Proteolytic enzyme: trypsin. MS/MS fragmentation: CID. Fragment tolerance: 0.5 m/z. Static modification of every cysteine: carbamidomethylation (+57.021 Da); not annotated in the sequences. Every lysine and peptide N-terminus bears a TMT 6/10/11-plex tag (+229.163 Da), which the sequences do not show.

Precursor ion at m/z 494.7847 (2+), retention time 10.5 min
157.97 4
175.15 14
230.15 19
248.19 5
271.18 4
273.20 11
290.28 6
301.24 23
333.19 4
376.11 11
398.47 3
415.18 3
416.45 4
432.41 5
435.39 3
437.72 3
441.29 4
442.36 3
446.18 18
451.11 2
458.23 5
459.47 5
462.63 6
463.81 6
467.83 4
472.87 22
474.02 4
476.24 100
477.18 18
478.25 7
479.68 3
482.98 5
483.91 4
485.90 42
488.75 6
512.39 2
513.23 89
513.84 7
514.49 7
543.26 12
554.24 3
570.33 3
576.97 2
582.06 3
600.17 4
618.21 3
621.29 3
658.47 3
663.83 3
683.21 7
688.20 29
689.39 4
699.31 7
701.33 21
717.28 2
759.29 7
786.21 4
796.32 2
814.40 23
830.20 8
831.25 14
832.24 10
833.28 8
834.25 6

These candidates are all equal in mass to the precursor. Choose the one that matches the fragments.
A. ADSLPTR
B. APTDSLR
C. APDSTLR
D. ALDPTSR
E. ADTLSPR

Choice C (APDSTLR).

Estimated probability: 0.99
Peak assignments: y1 = 175.15, y2-NH3 = 271.18, a1 = 273.20, b1 = 301.24, y4-H2O = 458.23, y4 = 476.24, y4 iso1 = 477.18, parent-H2O^2 = 485.90, b3 = 513.23, y6 = 688.20, y6 iso1 = 689.39, b5 = 701.33, b6-H2O = 796.32, b6 = 814.40